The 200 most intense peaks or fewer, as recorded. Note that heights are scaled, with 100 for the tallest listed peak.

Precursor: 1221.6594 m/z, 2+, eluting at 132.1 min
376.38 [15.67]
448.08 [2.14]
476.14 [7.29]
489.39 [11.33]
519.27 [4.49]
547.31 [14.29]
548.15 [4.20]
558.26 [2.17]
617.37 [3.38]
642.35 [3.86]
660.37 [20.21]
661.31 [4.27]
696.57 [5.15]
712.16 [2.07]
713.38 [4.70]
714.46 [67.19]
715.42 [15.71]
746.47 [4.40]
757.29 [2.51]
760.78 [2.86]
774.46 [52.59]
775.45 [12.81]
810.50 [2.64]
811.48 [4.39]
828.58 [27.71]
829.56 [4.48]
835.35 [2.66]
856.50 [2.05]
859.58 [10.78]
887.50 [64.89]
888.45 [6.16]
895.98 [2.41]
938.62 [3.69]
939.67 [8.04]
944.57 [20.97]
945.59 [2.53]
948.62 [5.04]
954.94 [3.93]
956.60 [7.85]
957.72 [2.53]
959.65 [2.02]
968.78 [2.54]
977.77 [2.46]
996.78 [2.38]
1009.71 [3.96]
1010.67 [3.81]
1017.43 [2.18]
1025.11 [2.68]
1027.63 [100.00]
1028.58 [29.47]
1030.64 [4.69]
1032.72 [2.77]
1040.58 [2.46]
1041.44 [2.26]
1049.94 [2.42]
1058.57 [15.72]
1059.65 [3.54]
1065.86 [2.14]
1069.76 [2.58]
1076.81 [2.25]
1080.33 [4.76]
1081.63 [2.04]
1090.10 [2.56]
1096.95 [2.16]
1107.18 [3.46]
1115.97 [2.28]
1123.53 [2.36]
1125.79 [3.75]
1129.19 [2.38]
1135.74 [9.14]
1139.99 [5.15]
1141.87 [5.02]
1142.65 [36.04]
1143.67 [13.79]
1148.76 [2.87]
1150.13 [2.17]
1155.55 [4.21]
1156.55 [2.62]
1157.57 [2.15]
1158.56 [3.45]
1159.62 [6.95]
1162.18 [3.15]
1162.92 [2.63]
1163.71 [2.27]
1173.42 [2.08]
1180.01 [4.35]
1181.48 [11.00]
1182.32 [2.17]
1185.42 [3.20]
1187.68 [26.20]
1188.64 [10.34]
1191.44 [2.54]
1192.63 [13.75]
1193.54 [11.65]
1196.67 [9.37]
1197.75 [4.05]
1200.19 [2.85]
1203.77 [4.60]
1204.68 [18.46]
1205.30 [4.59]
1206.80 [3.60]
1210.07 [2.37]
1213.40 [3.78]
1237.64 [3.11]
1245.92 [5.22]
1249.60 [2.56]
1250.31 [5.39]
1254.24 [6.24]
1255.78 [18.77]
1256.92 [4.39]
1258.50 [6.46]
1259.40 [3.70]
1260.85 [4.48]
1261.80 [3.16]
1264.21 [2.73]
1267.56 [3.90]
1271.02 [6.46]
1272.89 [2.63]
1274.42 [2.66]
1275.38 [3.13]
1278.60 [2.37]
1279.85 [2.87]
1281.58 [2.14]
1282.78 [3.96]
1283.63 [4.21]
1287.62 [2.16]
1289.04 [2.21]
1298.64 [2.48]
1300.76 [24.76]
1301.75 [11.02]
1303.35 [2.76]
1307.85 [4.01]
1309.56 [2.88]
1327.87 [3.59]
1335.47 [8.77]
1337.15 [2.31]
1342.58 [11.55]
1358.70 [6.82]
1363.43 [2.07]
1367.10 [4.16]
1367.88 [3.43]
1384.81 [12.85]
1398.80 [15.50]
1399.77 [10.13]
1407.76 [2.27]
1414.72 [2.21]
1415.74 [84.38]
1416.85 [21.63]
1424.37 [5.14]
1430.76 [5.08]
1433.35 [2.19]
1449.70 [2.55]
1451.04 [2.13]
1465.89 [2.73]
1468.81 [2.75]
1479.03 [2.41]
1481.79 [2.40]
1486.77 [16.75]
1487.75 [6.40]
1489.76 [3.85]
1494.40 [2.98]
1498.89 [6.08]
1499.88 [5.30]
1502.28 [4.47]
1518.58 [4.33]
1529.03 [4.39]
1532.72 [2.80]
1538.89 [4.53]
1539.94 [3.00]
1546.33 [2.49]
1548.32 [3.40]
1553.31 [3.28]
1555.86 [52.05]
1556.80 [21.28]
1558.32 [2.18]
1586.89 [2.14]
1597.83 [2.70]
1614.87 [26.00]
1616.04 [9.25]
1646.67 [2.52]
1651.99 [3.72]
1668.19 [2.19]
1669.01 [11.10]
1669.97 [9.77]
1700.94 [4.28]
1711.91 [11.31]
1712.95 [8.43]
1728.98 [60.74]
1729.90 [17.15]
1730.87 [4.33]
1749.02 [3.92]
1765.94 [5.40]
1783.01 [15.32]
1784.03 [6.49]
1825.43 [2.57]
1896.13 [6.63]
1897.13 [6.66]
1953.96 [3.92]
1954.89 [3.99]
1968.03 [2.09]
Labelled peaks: 376.38 y1 +K[+229.1629], 489.39 y2 +I, 617.37 y3 +Q, 714.46 y4 +P, 828.58 y5 +N, 956.60 y6 +Q, 1027.63 y7 +A, 1142.65 y8 +D, 1255.78 y9 +I, 1384.81 y10 +E, 1498.89 y11 +N, 1555.86 y12 +G, 1669.01 y13 +I, 1783.01 y14 +N, 1896.13 y15 +L, 547.31 b3 +[+229.1629]-DMA, 660.37 b4 +L, 774.46 b5 +N, 887.50 b6 +I, 944.57 b7 +G, 1058.57 b8 +N, 1187.68 b9 +E, 1300.76 b10 +I, 1415.74 b11 +D, 1486.77 b12 +A, 1614.87 b13 +Q, 1728.98 b14 +N, 1953.96 b16 +PQ, 938.62 y6-H2O, 1481.79 y11-NH3, 1538.89 y12-NH3, 1765.94 y14-NH3, 642.35 b4-H2O, 1040.58 b8-H2O, 1282.78 b10-H2O, 1398.80 b11-NH3, 1468.81 b12-H2O, 1597.83 b13-NH3, 1711.91 b14-NH3, 519.27 a3, 746.47 a5, 859.58 a6, 1030.64 a8, 939.67 y6-NH3 or y15-H2O++, 548.15 b3 isotope, 661.31 b4 isotope, 715.42 y4 isotope, 775.45 b5 isotope, 829.56 y5 isotope, 888.45 b6 isotope, 945.59 b7 isotope, 957.72 y6 isotope, 1028.58 y7 isotope, 1059.65 b8 isotope, 1143.67 y8 isotope, 1188.64 b9 isotope, 1256.92 y9 isotope, 1301.75 b10 isotope, 1399.77 b11-NH3 isotope, 1416.85 b11 isotope, 1487.75 b12 isotope, 1499.88 y11 isotope, 1539.94 y12-NH3 isotope, 1556.80 y12 isotope, 1616.04 b13 isotope, 1669.97 y13 isotope, 1712.95 b14-NH3 isotope, 1729.90 b14 isotope, 1784.03 y14 isotope, 1897.13 y15 isotope, 1954.89 b16 isotope
Candidate peptides: {"[+229.1629]-DMALNIGNEIDAQNPQIK[+229.1629]": "99%"}
Mods: a TMT 6/10/11-plex tag on the N-terminus and a TMT 6/10/11-plex tag on K18; Formula: C99[13C]8H178N26[15N]2O34S; Theoretical neutral mass: 2441.2990 Da; Mass error: +2.1 ppm; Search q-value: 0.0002; Protein: Synaptosomal-associated protein 23 (SNAP23, O00161); Protein positions: 168-185; Species: Homo sapiens; Neutral mass: 2441.304 Da; Order not fixed by the main ion series: D1-A3

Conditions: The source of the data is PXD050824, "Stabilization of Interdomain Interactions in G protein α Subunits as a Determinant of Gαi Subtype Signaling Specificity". Source species: Homo sapiens. Proteins were subjected to digestion with trypsin. The instrument was Orbitrap Fusion, and the fragmentation method was CID. Expect fragment mass errors of up to 0.5 m/z.